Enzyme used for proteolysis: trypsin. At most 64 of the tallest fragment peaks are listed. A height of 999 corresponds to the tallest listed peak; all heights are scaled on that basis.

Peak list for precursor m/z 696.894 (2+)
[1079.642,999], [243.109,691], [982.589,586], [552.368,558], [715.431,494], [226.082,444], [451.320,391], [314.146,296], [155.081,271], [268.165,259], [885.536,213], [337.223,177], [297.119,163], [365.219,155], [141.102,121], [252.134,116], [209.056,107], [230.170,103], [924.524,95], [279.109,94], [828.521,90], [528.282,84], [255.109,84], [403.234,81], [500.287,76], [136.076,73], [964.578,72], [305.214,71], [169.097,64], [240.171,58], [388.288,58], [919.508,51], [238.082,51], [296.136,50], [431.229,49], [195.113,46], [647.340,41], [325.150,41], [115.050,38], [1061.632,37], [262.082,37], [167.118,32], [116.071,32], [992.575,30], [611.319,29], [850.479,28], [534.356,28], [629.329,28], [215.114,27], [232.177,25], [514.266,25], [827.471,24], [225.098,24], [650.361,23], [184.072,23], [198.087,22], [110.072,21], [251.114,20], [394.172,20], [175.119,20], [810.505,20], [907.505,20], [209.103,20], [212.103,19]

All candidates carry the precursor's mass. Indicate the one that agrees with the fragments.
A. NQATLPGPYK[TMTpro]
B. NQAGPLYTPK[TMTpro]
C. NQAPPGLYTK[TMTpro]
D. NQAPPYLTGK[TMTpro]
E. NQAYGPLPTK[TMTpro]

C fits best. Matches (b and y ions) = 5 for A, 4 for B, 9 for C, 6 for D and 5 for E.

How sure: secure
Interpreted peaks:
mz,ion
136.076,Y immonium
141.102,internal-AP-CO
155.081,internal-PG
167.118,internal-PP-CO
169.097,internal-AP
195.113,internal-PP
215.114,a2
225.098,b2-H2O
226.082,b2-NH3
243.109,b2
252.134,internal-PPG
268.165,internal-PGL
296.136,b3-H2O
297.119,b3-NH3
305.214,whole tag
314.146,b3
365.219,internal-PPGL
394.172,b4-NH3
431.229,internal-PGLY
451.320,y1
528.282,internal-PPGLY
534.356,y2-H2O
552.368,y2
629.329,internal-PPGLYT
715.431,y3
810.505,y4-H2O
828.521,y4
885.536,y5
964.578,y6-H2O
982.589,y6
1061.632,y7-H2O
1079.642,y7